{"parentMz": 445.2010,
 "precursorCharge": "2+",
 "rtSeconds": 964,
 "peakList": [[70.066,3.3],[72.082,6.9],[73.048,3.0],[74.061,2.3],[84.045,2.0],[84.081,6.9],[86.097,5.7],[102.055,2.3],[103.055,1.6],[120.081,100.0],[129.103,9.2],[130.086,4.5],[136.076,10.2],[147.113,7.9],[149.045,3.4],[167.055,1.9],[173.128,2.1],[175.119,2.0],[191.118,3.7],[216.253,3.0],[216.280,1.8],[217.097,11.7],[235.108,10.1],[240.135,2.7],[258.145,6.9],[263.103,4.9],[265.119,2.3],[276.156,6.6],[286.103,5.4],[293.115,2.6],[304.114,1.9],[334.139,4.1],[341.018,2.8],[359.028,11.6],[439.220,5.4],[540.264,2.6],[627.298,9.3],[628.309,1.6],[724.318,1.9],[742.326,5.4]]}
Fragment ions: Imm-T = 74.061 | Imm-E-H2O = 84.045 | Imm-K-NH3 = 84.081 | Imm-E = 102.055 | Imm-F = 120.081 | y1-H2O = 129.103 | y1-NH3 = 130.086 | Imm-Y = 136.076 | y1 = 147.113 | a2 = 235.108 | y2-H2O = 258.145 | b2 = 263.103 | int TY = 265.119 | y2 = 276.156 | int DST-H2O = 286.103 | int YE = 293.115 | int DST = 304.114 | y3 = 439.220 | y4 = 540.264 | y5 = 627.298 | y6-H2O = 724.318 | y6 = 742.326
Putative IDs:
* FDSTYEK: 99%
Calculated mass: 888.3865 Da
Precursor error: +1.0 ppm
Explained intensity: 74%
Cleavages seen: 6 of 6
Precursor neutral mass: 888.387 Da

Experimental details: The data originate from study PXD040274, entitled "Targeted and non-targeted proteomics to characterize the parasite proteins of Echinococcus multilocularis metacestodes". The analysed material came from Echinococcus multilocularis. Digestion enzyme: trypsin. Fragmentation was done with HCD.